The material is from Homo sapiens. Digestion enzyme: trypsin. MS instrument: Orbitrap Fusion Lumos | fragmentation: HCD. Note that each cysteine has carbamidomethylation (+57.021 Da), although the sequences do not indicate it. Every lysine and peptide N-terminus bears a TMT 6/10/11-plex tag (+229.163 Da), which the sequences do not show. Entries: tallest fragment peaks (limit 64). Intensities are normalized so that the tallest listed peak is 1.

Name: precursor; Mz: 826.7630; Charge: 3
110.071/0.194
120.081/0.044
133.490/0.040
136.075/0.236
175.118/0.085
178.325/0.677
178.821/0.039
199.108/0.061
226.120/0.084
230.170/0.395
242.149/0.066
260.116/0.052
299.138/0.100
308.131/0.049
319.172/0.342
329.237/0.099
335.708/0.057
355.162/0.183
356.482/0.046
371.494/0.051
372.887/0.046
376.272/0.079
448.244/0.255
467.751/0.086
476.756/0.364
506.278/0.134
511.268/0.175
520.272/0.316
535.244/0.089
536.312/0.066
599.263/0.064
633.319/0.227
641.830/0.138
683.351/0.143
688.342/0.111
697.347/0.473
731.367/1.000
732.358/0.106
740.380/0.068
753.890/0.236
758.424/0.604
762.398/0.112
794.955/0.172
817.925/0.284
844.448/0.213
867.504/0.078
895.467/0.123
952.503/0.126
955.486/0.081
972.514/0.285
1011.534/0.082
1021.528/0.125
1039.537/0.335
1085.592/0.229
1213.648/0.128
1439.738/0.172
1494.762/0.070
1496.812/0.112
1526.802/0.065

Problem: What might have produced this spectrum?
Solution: VVNTDHGSPEQLQIPVTDSGR (confident)

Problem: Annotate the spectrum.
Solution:
- imm. H, 110.071
- y1, 175.118
- whole tag, 230.170
- internal-QL, 242.149
- y3, 319.172
- b1, 329.237
- internal-PEQ, 355.162
- b6^2, 448.244
- b7-18^2, 467.751
- b7^2, 476.756
- b8-18^2, 511.268
- b8^2, 520.272
- y5, 535.244
- b10^2, 633.319
- b11-18^2, 688.342
- b11^2, 697.347
- y7, 731.367
- b12^2, 753.890
- b5, 758.424
- b13^2, 817.925
- y8, 844.448
- b7, 952.503
- y9-17, 955.486
- y9, 972.514
- a8, 1011.534
- b8-18, 1021.528
- b8, 1039.537
- y10, 1085.592
- y11, 1213.648
- y13, 1439.738

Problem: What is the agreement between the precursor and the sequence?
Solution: The computed m/z is 826.7644; the error is therefore -1.7 ppm.